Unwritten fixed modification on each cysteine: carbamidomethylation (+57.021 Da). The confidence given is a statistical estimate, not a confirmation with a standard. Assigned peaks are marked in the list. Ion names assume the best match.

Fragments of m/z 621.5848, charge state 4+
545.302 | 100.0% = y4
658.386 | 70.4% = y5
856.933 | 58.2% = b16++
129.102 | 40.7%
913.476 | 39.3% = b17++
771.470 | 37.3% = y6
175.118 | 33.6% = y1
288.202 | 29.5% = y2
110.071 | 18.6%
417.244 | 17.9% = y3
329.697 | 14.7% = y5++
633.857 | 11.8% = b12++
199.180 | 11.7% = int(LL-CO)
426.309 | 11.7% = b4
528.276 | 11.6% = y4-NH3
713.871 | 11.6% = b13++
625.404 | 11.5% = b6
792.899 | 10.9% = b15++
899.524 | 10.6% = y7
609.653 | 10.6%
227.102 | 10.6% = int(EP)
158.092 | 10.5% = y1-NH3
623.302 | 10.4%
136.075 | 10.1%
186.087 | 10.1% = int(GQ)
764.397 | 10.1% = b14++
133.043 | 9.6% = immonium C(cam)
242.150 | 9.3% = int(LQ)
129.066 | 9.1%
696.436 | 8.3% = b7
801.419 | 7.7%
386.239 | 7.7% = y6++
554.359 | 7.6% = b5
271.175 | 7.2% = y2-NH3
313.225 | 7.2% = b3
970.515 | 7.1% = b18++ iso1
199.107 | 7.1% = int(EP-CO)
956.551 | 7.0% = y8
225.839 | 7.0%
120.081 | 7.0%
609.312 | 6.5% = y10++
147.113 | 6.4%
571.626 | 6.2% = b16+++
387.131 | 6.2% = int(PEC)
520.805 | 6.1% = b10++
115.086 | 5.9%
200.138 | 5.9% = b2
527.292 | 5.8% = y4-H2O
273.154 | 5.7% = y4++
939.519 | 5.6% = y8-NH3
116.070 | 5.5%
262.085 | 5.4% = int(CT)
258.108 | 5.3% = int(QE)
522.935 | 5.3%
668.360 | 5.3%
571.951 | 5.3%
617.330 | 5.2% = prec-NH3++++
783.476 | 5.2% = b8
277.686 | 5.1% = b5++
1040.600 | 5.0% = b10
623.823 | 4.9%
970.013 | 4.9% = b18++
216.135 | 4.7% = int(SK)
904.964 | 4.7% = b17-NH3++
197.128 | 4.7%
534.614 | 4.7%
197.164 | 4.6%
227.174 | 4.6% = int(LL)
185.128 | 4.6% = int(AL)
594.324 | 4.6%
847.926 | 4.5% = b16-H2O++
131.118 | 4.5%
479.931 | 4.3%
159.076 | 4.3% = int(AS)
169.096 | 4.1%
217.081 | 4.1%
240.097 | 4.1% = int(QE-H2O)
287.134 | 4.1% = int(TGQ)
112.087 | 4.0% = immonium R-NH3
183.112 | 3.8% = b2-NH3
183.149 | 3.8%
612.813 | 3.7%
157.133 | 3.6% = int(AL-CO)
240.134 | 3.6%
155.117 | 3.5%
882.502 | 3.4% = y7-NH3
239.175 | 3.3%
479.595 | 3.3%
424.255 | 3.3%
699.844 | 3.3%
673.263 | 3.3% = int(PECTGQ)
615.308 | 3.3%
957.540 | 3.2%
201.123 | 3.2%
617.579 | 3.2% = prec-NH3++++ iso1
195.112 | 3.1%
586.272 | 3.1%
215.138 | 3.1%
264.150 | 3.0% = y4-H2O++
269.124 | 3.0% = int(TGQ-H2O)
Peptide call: KALLQAASKEPECTGQLIQELR (very high)
Mods: only the fixed ones
Monoisotopic mass: 2482.3214 Da
Error: -4.5 ppm
Intensity explained: 76%
Bond coverage: 18 of 21
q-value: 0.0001

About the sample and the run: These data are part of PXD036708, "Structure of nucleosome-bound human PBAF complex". Taxonomy: Homo sapiens. PBAF (expressed in Expi293F cells) mixed 1:1 with acetylated nucleosome plus ADP-BeF3, cross-linked with DSS, acetone precipitated, reduced, alkylated, trypsin digested, C18 desalted; EASY-nLC, Q Exactive DDA, pLink2 analysis. Enzymatic digestion was performed using trypsin. These are HCD spectra acquired on Q Exactive.